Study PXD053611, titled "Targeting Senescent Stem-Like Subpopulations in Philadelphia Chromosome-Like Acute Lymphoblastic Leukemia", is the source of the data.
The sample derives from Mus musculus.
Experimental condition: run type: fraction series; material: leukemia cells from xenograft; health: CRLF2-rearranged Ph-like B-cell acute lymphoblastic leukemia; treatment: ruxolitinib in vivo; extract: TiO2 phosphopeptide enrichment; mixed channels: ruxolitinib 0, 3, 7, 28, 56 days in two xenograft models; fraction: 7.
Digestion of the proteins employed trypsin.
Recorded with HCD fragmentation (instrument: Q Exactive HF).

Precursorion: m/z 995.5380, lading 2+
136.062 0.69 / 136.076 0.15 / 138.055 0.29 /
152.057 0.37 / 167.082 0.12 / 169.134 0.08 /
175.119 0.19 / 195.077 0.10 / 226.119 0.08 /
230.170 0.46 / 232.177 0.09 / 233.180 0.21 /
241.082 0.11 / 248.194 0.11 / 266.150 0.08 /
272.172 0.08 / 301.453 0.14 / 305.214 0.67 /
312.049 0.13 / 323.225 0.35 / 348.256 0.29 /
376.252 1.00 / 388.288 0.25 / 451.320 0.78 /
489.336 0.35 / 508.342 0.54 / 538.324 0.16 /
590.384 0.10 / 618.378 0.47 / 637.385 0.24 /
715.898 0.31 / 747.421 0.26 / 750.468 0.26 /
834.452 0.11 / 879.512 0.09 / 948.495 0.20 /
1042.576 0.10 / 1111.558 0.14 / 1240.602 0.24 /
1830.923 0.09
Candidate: [TMTpro]-ALEESNYELEGK[TMTpro]
Posterior probability: 99%
Mods: a TMTpro tag on the N-terminus and a TMTpro tag on K12 | Chemical formula: C75[13C]14H142N16[15N]4O30 | Explained intensity: 57% | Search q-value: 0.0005 | Measured neutral mass: 1989.061 Da
Annotation:
136.062 0.69 (?) / 136.076 0.15 (immonium Y) / 138.055 0.29 (?) /
152.057 0.37 (?) / 167.082 0.12 (?) / 169.134 0.08 (?) /
175.119 0.19 (?) / 195.077 0.10 (?) / 226.119 0.08 (?) /
230.170 0.46 (?) / 232.177 0.09 (?) / 233.180 0.21 (?) /
241.082 0.11 (?) / 248.194 0.11 (?) / 266.150 0.08 (?) /
272.172 0.08 (?) / 301.453 0.14 (?) / 305.214 0.67 (intact tag) /
312.049 0.13 (?) / 323.225 0.35 (?) / 348.256 0.29 (a1) /
376.252 1.00 (b1) / 388.288 0.25 (?) / 451.320 0.78 (y1) /
489.336 0.35 (b2) / 508.342 0.54 (y2) / 538.324 0.16 (?) /
590.384 0.10 (a3) / 618.378 0.47 (b3) / 637.385 0.24 (y3) /
715.898 0.31 (?) / 747.421 0.26 (b4) / 750.468 0.26 (y4) /
834.452 0.11 (b5) / 879.512 0.09 (y5) / 948.495 0.20 (b6) /
1042.576 0.10 (y6) / 1111.558 0.14 (b7) / 1240.602 0.24 (b8) /
1830.923 0.09 (?)